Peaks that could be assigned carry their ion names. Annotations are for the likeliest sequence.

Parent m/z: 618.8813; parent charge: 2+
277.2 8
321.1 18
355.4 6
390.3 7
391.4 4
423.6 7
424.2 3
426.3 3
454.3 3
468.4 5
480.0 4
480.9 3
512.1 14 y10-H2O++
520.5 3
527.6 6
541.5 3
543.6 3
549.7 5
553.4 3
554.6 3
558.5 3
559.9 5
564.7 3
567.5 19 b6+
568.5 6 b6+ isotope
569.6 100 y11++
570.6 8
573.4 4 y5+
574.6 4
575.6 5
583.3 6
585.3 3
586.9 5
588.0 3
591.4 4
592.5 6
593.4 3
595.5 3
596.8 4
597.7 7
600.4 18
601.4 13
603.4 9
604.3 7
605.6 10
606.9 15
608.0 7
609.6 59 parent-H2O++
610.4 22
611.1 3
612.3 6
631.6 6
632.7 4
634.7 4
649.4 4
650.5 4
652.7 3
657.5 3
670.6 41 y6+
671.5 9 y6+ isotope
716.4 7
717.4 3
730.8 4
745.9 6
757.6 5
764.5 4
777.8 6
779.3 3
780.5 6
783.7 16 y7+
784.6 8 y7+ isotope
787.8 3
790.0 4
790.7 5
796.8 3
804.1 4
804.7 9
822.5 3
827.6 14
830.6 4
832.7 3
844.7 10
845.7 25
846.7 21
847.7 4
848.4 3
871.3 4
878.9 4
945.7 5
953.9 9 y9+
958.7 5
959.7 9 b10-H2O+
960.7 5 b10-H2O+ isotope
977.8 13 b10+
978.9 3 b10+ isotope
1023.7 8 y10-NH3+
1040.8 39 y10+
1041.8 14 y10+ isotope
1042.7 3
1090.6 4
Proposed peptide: VPSGLLPALELK
Confidence: almost certain
Mods: none
Elemental formula: C58H101N13O16
Calculated mass: 1235.7489 Da
Cleavages seen: 7 of 11
Measured neutral mass: 1235.748 Da

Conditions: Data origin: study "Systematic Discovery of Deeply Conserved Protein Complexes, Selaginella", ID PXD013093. Organism(s): Selaginella moellendorffii. Sample conditions: run type: fraction series; material: green tissue; extract: native protein extract, size exclusion chromatography; fraction: SEC fraction 30. The proteins underwent trypsin digestion. Acquired on Orbitrap Fusion Lumos. Expect fragment mass errors of up to 0.5 m/z.